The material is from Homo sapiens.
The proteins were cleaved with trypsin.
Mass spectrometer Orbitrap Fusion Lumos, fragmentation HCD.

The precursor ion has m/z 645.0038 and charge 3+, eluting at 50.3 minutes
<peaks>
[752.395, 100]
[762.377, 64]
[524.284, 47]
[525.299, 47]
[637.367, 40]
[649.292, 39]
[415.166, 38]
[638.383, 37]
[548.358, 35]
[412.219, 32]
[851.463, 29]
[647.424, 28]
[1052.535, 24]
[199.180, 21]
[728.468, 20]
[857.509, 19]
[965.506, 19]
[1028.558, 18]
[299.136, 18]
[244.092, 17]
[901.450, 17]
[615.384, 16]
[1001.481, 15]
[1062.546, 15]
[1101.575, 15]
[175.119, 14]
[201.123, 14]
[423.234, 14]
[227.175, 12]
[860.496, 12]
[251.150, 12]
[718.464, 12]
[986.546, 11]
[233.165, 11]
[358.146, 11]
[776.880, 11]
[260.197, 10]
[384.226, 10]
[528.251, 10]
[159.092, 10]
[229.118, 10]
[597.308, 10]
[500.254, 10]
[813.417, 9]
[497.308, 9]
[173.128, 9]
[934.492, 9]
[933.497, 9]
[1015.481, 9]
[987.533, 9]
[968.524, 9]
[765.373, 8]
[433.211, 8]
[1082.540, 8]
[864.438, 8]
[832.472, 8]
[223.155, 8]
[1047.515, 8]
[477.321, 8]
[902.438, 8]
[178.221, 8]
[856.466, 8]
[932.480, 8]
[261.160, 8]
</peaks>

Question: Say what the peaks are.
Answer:
175.119	y1
423.234	y3
524.284	y4
637.367	y5
752.395	y6
851.463	y7
965.506	y8
1052.535	y9
299.136	b3
412.219	b4
525.299	b5
638.383	b6
1082.540	b10
864.438	b8-NH3
384.226	a4
497.308	a5

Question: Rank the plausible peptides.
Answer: PSNLLLDQSNVDITTFR
ID confidence: very strong, 99%
Competing matches: none found